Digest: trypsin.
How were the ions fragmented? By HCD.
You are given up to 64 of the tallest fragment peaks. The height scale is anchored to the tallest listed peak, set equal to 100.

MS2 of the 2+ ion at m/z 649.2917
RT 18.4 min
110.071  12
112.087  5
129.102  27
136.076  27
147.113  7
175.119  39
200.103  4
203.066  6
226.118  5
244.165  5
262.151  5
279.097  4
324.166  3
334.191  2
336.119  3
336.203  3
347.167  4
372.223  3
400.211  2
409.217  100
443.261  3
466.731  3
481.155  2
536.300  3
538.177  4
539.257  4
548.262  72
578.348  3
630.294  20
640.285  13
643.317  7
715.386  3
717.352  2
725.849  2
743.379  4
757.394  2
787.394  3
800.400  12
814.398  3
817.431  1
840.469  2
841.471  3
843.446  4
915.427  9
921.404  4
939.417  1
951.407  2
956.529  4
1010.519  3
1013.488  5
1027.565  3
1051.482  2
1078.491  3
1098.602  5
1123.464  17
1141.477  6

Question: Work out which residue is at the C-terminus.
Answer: It is arginine (R).

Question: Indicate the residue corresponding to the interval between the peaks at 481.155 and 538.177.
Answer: With a residue mass of 57.021, glycine (G) matches the gap of 57.022.

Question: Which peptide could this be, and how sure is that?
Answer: SDYDGIGSRGDR, firm

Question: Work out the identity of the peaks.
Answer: {"112.087": "R-NH3 immonium", "136.076": "Y immonium", "175.119": "y1", "203.066": "b2", "279.097": "int(DY)", "324.166": "y6++", "336.119": "int(YDG)", "347.167": "y3", "400.211": "y8-H2O++", "409.217": "y8++", "466.731": "y9++", "481.155": "b4", "538.177": "b5", "539.257": "y10-H2O++", "548.262": "y10++", "630.294": "y6-NH3", "640.285": "precursor-H2O++", "743.379": "y7-NH3", "800.400": "y8-NH3", "817.431": "y8", "915.427": "y9-NH3", "951.407": "b9", "1078.491": "y10-NH3", "1123.464": "b11"}

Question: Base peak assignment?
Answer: The peak at m/z 409.217 is assigned to y8++, which represents the last 8 residues (GIGSRGDR), charge 2+.

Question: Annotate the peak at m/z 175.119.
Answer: The peak at m/z 175.119 is assigned to y1, which represents the last residue (R), charge 1+.